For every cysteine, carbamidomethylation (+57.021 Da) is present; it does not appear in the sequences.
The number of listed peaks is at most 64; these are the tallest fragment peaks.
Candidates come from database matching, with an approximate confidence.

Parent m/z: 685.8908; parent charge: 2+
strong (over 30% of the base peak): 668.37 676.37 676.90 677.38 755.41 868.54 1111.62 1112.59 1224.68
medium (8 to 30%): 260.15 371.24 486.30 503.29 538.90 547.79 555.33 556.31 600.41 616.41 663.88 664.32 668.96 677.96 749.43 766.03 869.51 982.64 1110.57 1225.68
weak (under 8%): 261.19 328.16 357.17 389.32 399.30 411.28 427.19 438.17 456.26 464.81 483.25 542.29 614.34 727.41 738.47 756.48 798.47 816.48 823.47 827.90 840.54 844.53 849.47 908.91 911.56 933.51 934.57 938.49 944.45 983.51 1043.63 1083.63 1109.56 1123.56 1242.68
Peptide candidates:
- GNRVQTVINELK, 99%
Mods: none; Chemical formula: C58H103N19O19; Error: -0.5 ppm; Share of listed intensity explained: 57%; Cleavages seen: 9 of 11; Protein: Transcription termination/antitermination protein NusA (nusA, A0A1E7YJS0); Species: Acidithiobacillus caldus; Residues whose order the peaks leave open: G1-N2, T6-V7
Annotation: 260.15 -> y2, 328.16 -> b3, 371.24 -> y3-H2O, 389.32 -> y3, 399.30 -> a4, 427.19 -> b4, 486.30 -> y4-NH3, 503.29 -> y4, 555.33 -> b5, 600.41 -> y10 2+, 616.41 -> y5, 677.38 -> prec-H2O 2+, 727.41 -> a7, 738.47 -> b7-NH3, 755.41 -> b7, 756.48 -> b7 13C, 798.47 -> y7-H2O, 816.48 -> y7, 840.54 -> a8, 868.54 -> b8, 869.51 -> b8 13C, 982.64 -> b9, 983.51 -> b9 13C, 1043.63 -> y9, 1083.63 -> a10, 1111.62 -> b10, 1112.59 -> b10 13C, 1224.68 -> b11, 1225.68 -> b11 13C

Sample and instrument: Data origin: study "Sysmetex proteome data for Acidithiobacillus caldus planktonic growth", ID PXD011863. Organism(s): Acidithiobacillus caldus. Part of a biomining project studying planktonic and mineral-attached (biofilm) cells of acidophilic bacteria during chalcopyrite bioleaching, alone or in combinations and inoculation orders. This dataset holds proteomes of planktonic Acidithiobacillus caldus cells. Conditions of this sample: material: planktonic cells. For digestion, trypsin was used. Spectra were acquired on LTQ Orbitrap Elite. Fragment masses are of low resolution, good to about 0.5 m/z.